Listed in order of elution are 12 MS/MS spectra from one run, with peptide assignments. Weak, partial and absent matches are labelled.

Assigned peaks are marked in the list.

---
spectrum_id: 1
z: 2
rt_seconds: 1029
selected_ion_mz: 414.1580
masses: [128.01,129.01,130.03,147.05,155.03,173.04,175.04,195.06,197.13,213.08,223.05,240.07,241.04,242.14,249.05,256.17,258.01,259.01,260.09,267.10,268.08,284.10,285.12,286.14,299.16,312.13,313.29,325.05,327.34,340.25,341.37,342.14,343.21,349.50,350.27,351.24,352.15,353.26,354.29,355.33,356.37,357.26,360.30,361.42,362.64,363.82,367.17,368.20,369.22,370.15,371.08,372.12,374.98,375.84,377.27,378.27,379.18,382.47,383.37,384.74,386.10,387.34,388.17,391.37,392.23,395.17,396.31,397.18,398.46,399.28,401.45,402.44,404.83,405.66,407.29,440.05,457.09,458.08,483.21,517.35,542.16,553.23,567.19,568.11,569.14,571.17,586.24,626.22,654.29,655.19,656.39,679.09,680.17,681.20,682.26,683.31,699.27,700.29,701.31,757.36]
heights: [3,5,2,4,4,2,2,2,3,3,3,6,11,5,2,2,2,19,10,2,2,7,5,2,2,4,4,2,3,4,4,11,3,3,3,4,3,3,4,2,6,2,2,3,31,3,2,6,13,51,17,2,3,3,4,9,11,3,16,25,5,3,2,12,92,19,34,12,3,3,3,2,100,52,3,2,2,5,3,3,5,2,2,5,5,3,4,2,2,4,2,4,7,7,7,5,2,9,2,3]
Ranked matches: no confident match
Observed mass: 826.301 Da

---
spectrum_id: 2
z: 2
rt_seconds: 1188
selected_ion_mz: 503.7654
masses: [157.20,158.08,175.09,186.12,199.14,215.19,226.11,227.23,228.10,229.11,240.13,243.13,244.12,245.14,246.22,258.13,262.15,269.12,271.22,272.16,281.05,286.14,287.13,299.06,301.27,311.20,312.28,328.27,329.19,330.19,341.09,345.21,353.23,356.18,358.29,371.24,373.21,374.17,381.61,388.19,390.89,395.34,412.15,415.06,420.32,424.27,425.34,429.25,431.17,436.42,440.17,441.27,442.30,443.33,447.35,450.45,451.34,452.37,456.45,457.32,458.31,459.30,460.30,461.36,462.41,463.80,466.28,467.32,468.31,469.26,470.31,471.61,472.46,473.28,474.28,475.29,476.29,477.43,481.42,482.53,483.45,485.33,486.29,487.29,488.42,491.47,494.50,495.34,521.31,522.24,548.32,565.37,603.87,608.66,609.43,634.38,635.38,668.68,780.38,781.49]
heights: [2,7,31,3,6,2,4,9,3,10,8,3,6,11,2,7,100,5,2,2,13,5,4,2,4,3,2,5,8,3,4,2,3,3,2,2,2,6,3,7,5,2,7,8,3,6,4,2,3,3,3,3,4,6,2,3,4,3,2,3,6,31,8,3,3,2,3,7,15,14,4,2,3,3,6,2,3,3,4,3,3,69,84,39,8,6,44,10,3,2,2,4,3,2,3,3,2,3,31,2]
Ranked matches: unknown
Observed mass: 1005.516 Da

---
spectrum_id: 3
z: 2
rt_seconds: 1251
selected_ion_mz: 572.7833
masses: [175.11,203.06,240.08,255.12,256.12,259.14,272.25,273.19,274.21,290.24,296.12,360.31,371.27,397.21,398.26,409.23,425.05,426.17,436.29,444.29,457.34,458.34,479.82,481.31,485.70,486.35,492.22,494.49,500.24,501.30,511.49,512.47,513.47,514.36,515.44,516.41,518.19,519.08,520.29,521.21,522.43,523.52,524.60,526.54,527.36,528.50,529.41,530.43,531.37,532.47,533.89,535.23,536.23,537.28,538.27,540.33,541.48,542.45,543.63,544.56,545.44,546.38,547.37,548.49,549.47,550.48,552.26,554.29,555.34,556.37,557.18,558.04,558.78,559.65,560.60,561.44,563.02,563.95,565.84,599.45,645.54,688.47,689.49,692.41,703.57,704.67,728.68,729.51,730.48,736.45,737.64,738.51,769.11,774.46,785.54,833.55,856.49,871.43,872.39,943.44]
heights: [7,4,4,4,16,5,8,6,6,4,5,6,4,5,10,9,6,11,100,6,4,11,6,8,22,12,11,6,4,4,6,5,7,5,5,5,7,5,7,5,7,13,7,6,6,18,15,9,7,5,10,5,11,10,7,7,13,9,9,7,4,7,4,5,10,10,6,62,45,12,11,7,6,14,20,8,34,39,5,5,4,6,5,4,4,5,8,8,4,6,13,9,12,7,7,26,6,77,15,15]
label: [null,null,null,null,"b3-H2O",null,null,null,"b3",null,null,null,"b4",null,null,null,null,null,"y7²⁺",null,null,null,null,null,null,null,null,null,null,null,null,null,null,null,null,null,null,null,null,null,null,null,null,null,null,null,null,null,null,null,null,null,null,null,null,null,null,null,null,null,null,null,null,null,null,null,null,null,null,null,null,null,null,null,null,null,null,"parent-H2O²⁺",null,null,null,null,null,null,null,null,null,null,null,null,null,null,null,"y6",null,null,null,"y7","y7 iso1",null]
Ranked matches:
#1 SSVPNENIER: 70%
Observed mass: 1143.552 Da

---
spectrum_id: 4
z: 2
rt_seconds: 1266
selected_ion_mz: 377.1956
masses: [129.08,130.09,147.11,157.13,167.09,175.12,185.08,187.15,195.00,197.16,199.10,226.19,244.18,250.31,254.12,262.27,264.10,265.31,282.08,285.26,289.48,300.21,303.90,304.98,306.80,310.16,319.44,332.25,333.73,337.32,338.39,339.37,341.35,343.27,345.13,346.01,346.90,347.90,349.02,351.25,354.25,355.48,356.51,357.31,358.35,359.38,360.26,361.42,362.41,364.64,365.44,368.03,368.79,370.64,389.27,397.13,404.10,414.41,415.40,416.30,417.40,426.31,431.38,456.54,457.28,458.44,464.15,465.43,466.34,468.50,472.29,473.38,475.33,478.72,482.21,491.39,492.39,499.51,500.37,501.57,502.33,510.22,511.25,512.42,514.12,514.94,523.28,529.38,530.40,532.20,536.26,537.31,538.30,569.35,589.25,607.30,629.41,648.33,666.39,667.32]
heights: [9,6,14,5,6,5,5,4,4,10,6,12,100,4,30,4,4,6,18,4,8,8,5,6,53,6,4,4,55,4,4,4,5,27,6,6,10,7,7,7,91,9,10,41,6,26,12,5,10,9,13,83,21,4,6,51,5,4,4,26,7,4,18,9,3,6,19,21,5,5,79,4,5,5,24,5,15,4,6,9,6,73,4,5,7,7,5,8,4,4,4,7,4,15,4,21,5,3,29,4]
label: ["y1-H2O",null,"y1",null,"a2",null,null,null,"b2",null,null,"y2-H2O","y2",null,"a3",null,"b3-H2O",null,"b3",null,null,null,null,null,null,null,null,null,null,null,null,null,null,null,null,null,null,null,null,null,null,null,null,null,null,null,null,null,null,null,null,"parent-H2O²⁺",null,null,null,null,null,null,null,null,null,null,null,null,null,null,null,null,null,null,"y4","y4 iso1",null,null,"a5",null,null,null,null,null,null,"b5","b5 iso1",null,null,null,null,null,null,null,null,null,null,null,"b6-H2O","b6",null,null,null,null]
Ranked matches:
#1 GHSLDPK: 80%
Observed mass: 752.377 Da

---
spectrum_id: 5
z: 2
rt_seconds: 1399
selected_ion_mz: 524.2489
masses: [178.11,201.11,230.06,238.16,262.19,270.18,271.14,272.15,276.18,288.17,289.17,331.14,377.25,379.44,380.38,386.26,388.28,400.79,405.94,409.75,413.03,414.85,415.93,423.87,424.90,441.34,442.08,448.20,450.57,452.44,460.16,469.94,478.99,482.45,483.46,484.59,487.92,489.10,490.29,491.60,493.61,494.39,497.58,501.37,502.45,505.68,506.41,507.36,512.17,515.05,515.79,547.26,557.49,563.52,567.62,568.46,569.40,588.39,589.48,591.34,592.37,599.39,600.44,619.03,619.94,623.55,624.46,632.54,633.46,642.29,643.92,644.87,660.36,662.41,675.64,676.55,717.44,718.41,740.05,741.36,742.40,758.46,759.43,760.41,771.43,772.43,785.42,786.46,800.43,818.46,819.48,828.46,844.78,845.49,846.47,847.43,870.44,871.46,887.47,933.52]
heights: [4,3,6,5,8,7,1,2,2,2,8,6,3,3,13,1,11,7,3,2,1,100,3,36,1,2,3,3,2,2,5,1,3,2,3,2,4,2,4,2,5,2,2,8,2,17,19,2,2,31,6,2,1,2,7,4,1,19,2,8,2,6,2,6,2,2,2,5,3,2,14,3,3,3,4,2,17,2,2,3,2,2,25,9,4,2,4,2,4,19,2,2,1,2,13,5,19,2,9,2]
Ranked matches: unidentified
Observed mass: 1046.483 Da

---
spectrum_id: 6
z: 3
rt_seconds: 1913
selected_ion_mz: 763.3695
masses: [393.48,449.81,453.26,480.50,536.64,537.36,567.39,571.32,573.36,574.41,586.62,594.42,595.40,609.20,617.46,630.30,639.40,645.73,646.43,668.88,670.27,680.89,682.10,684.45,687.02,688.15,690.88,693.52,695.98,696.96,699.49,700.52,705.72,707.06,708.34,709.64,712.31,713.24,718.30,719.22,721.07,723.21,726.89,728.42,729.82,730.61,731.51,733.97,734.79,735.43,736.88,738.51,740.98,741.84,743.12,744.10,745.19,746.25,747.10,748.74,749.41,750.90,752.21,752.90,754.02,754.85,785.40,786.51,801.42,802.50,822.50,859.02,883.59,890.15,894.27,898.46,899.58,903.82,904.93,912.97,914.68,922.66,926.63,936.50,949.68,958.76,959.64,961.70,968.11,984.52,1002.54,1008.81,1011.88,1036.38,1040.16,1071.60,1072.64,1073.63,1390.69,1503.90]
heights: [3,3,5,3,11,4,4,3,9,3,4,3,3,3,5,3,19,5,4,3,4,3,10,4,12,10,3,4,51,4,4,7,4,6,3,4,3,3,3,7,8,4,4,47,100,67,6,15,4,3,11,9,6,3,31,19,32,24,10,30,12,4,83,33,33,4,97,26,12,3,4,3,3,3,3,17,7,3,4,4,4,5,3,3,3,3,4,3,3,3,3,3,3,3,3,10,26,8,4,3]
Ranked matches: none found
Observed mass: 2287.087 Da

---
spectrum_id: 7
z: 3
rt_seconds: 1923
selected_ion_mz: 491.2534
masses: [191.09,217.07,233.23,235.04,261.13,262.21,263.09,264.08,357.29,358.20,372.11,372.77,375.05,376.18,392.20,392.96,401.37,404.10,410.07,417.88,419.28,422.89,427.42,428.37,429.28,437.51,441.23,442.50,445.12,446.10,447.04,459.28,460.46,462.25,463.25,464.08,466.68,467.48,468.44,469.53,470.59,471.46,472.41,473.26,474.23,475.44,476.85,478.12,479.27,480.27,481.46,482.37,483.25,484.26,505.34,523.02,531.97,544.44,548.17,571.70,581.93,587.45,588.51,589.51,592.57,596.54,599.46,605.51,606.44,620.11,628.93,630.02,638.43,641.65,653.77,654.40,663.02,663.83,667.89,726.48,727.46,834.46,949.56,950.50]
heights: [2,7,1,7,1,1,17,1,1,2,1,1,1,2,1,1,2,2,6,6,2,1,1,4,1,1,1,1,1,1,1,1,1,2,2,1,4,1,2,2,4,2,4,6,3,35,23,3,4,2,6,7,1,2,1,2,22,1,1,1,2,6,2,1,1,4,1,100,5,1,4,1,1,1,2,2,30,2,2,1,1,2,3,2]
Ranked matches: unidentified
Observed mass: 1470.738 Da

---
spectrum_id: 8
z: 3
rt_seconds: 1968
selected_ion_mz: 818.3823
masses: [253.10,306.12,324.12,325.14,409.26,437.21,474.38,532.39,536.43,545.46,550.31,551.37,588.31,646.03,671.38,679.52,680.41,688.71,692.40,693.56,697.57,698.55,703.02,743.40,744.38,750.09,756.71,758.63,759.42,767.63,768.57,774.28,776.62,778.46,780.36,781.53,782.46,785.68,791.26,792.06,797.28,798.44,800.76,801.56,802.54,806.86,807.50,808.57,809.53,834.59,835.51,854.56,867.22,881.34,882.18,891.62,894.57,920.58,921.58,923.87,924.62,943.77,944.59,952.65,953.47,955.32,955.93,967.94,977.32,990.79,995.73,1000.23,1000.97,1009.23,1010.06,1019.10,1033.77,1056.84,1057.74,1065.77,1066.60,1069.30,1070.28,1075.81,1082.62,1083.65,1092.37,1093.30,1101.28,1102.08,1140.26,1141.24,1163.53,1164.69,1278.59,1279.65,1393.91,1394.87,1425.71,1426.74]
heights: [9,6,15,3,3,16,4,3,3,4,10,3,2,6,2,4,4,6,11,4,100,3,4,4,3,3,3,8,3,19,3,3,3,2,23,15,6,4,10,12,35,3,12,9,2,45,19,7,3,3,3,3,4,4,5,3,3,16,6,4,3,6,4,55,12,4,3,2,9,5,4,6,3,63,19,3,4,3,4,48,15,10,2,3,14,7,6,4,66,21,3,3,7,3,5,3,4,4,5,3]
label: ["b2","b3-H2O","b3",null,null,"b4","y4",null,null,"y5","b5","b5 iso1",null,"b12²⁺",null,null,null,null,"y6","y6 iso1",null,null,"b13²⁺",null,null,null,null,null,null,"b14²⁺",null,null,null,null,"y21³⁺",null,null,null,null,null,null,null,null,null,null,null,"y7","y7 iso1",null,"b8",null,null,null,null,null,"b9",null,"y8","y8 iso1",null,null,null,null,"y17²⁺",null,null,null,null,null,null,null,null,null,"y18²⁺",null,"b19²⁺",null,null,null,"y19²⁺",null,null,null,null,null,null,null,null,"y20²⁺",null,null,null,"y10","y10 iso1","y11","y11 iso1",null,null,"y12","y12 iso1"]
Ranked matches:
#1 DHAILGNIGHFDNEIDM[Oxidation]AGLER: 90%
Chemical formula: C104H161N31O36S
Bond coverage: 17 of 21
Observed mass: 2452.125 Da
Order taken from the database: G6-I8, L20-R22

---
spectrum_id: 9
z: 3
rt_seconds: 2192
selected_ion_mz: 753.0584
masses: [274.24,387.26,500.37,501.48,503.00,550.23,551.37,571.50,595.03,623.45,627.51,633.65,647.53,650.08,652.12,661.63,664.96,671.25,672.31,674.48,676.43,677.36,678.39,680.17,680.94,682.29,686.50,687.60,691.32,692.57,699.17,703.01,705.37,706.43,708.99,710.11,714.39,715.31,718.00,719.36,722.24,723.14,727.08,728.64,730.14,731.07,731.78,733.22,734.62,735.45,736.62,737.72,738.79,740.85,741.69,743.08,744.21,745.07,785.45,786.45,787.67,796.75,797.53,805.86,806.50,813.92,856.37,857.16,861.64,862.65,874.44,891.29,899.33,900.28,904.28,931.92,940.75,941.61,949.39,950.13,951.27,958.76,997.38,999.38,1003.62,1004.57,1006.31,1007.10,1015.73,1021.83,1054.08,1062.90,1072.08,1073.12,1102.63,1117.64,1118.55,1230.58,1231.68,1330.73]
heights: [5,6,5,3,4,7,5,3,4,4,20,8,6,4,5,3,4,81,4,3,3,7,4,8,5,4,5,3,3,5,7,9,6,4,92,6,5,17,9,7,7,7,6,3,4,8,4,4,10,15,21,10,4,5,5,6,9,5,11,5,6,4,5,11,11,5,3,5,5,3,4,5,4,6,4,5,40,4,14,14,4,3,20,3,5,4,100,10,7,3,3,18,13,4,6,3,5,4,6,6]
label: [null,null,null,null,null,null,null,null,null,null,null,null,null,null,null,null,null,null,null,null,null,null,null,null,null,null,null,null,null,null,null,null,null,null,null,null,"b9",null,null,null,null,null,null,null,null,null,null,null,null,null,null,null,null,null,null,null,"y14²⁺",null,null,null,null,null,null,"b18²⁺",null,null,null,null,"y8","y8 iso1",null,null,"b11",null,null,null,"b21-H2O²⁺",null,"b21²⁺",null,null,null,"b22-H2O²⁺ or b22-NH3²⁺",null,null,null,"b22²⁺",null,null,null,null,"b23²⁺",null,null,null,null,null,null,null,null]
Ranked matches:
#1 AGVAGGGEDGKPATEVTITSVLLD: 95%
Chemical formula: C96H161N25O37
Bond coverage: 8 of 23
Observed mass: 2256.153 Da
Order taken from the database: A1-D9, P12-V16, T17-I18, T19-V21

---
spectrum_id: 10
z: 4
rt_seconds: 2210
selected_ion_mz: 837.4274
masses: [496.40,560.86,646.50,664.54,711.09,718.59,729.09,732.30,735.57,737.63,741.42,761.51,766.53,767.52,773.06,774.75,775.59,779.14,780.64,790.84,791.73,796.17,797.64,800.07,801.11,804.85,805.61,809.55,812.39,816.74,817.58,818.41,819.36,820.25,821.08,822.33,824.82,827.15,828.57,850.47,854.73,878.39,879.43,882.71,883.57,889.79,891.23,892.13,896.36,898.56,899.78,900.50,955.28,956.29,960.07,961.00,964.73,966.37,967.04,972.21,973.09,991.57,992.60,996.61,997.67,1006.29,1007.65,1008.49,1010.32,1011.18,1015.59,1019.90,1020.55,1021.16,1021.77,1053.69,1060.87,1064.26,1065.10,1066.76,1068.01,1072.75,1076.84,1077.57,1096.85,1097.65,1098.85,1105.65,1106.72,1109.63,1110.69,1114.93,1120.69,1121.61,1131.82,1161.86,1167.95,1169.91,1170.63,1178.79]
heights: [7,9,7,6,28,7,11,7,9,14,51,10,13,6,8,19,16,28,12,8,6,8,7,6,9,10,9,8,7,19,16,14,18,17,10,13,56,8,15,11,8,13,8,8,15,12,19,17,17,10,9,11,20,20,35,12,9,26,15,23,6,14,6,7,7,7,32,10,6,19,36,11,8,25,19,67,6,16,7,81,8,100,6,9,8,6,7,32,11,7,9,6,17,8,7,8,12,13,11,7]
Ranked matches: no peptide assigned
Observed mass: 3345.680 Da

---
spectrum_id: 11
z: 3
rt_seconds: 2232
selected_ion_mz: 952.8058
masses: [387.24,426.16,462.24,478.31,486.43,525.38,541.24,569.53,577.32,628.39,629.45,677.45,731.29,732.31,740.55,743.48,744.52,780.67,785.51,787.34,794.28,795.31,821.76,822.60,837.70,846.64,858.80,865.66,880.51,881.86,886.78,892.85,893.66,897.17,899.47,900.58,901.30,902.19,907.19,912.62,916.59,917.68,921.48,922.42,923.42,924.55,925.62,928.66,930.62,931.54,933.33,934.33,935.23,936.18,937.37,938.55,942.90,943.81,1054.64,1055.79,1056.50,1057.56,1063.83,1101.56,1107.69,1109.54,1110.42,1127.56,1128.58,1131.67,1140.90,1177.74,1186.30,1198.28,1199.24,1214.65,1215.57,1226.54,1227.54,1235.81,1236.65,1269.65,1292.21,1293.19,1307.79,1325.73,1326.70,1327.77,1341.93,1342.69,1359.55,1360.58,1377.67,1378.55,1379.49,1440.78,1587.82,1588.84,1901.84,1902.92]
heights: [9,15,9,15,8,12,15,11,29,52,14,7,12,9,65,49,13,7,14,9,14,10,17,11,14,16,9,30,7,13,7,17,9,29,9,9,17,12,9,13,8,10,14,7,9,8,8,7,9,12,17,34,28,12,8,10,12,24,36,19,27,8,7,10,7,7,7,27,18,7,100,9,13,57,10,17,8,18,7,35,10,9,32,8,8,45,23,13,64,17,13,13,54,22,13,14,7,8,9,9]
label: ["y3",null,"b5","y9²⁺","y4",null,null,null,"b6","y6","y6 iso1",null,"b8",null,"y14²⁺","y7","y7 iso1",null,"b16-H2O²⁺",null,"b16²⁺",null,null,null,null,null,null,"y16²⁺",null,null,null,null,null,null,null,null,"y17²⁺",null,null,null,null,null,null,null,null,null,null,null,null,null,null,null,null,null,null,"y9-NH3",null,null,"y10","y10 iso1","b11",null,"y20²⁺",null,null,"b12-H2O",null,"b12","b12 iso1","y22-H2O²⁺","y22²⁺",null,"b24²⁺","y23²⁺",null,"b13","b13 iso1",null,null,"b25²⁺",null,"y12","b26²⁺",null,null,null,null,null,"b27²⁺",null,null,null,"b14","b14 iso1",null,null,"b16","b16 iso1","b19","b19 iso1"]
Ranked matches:
#1 GSSTEDPGPDLASYPLSQVPDDAAVLVR: 99%
Chemical formula: C123H194N32O46
Bond coverage: 16 of 27
Observed mass: 2855.396 Da
Order taken from the database: G1-E5, P7-G8, P9-L11, P15-L16, S17-Q18, P20-D21

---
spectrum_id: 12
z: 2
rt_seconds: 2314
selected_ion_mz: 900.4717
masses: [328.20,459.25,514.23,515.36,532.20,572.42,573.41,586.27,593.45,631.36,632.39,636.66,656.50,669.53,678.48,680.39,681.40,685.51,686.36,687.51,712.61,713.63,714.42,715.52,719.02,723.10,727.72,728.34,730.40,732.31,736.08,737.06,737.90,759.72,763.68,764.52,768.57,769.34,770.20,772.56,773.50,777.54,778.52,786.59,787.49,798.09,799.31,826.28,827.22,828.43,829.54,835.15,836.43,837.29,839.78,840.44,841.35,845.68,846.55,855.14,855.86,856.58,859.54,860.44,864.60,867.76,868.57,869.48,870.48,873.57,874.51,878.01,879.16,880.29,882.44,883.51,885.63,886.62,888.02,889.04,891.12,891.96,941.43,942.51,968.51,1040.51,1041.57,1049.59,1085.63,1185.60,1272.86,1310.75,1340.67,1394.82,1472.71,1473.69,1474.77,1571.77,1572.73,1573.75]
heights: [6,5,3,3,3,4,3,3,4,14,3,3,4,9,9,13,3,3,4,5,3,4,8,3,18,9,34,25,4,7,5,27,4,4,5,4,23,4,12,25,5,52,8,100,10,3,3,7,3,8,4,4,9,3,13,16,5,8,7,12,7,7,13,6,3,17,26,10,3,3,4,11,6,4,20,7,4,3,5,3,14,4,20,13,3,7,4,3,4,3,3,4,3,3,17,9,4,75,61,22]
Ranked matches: no reliable match
Observed mass: 1798.929 Da

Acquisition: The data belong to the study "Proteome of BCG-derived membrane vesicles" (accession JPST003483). In terms of species, the sample is from Mycobacterium tuberculosis variant bovis BCG. The proteomes of membrane vesicles (extracellular vesicles) from Mycobacterium bovis BCG were compared between two culture conditions: static culture in Sauton's medium, used for vaccine production, and planktonic culture in Mueller-Hinton II broth. Two samples came from each condition. The digestion used trypsin. Data were collected on LTQ Orbitrap Velos Pro. The fragment scans are low resolution (about ±0.5 m/z).